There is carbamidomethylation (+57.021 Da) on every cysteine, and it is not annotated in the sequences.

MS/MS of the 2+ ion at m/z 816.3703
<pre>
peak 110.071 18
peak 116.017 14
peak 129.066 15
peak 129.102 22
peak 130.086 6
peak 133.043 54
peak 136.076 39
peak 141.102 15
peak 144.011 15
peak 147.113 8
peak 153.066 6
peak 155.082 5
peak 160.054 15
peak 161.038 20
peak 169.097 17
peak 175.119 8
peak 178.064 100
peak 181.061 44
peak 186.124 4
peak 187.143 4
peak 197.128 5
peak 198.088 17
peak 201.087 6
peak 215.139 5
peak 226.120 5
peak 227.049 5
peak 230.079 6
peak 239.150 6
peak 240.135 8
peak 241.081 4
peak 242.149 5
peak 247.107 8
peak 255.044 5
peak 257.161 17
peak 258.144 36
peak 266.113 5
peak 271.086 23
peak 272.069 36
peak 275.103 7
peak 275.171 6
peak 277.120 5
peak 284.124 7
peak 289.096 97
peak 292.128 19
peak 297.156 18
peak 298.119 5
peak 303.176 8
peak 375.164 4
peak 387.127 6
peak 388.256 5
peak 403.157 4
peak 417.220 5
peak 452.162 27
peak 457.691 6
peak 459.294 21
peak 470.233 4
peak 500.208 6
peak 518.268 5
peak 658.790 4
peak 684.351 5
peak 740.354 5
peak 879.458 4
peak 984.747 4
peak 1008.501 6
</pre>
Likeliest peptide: CQYTAEEYQAIQK
Confidence in the match: high
Competing matches: none
Formula: C70H106N18O25S; Calculated mass: 1630.7297 Da; Error: -2.3 ppm; Share of listed intensity explained: 44%; Bonds covered: 8 of 12; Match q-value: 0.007; Source protein: DNA repair protein RAD52 homolog (RAD52, P43351); Protein positions: 29-41; Taxon: Homo sapiens; Precursor neutral mass: 1630.726 Da; Termini: one end was not made by the enzyme
Ion assignments: y1 = 147.113 | y2 = 275.171 | y3 = 388.256 | y4 = 459.294 | y7 = 879.458 | y8 = 1008.501 | b2 = 289.096 | b3 = 452.162 | y1-18 = 129.102 | y1-17 = 130.086 | y2-18 = 257.161 | y2-17 = 258.144 | b2-18 = 271.086 | b2-17 = 272.069 | a1 = 133.043 | imm Y = 136.076

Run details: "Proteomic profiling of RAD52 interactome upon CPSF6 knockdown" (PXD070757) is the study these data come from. The analysed material came from Homo sapiens. Sample details: strain: HEK293T; material: cells; genotype: control shRNA; treatment: RAD52-FLAG bait; extract: anti-FLAG immunoprecipitation. Proteins were subjected to digestion with trypsin. Acquisition: HCD on Q Exactive.